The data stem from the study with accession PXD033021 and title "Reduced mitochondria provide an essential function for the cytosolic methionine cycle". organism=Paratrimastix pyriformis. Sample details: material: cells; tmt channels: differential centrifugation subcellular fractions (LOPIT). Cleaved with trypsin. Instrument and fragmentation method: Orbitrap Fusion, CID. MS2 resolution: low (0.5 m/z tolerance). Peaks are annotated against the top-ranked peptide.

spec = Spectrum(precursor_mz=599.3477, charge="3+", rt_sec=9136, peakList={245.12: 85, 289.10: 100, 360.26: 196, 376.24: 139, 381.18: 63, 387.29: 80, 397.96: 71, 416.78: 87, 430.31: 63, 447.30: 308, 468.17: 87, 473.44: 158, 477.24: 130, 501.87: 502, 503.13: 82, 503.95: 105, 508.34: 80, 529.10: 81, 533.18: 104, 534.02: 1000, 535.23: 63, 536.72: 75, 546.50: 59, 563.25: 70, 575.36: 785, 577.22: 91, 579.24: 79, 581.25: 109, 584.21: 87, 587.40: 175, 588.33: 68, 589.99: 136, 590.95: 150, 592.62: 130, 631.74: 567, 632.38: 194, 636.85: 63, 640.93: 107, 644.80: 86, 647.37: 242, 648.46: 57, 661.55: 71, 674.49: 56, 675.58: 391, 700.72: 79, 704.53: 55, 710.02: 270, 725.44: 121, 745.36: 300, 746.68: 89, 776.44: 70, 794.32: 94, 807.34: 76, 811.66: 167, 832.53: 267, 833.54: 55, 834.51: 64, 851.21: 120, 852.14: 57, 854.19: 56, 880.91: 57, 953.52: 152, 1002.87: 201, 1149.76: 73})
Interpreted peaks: {"y5": 534.02, "b8(2+) or a3": 575.36, "b9(2+)": 631.74, "b7(2+)": 501.87, "b10(2+)": 675.58, "y4": 447.30, "b11-H2O(2+)": 710.02, "b5": 832.53, "y6": 647.37, "y3": 360.26, "b13(2+)": 811.66, "y2": 289.10, "y7": 794.32, "b8": 1149.76, "y7(2+)": 397.96, "y7-H2O": 776.44, "y8-NH3": 834.51, "y4-NH3": 430.31, "y6 isotope": 648.46, "b5 isotope": 833.54, "b4": 704.53}
Possible peptides:
* [TMT6plex]-LFLTQLGFLSSANR, probability 99%
Modifications: a TMT 6/10/11-plex tag on the N-terminus
Molecular formula: C80[13C]4H135N20[15N]O22
Precursor mass error: +1.0 ppm
Matched intensity: 55%
Bond coverage: 9 of 13
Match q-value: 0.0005
Protein: Rap/ran GTPase-activating protein (PAPYR_4321, A0ABQ8UMA1)
Taxon: Paratrimastix pyriformis